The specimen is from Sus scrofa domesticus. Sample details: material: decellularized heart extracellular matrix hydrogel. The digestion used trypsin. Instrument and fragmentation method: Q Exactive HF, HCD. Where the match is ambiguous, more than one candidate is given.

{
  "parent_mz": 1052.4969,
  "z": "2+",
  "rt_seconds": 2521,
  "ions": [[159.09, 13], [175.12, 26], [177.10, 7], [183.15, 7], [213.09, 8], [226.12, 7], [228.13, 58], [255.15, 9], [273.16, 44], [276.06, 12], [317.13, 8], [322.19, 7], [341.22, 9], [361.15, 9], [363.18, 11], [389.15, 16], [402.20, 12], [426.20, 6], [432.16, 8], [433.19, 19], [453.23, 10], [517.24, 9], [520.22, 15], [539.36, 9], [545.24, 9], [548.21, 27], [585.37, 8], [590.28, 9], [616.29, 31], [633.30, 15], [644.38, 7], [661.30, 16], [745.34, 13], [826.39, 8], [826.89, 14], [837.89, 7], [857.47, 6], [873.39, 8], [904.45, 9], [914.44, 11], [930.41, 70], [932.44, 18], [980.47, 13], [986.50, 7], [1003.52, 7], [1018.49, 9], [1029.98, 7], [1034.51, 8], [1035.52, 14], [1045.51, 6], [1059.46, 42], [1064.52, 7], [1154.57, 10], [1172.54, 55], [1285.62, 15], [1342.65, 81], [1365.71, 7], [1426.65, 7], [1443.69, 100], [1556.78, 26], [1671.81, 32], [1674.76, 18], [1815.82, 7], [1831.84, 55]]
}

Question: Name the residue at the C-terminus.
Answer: Arginine, R.

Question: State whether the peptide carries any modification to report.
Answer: Yes. To be listed: carbamidomethylation on the N-terminus and carbamidomethylation on C3.

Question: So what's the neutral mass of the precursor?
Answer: Take the m/z, subtract 1.00728, multiply what remains by 2, and you get 2102.979 Da.

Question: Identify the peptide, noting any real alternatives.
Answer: (cam)-SKC(cam)DITGLLEGQEYMFR
Confidence: fairly confident, 90%
Runners-up: none close

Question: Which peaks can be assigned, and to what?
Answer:
y12	1443.69
y11	1342.65
y7	930.41
y15	1831.84
y9	1172.54
b2	273.16
y8	1059.46
y14	1671.81
y4	616.29
b4	548.21
y13	1556.78
y1	175.12
b3	433.19
C(cam)DI internal	389.15
b5	661.30
y10	1285.62
a5	633.30
a4	520.22
b14^2 M+1	826.89
y16^2	980.47
y5	745.34
C(cam)D internal	276.06
b8-H2O	914.44
y3	453.23
KC(cam)DI internal	517.24
b2-H2O	255.15
y6	873.39
b14^2	826.39
y12-NH3	1426.65
y2	322.19

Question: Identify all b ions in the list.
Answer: b2, b3, b4, b5 and b14.

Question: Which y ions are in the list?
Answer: y1, y2, y3, y4, y5, y6, y7, y8, y9, y10, y11, y12, y13, y14, y15 and y16.

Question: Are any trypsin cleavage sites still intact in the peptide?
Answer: Cleavage did not occur after K2; the total is 1.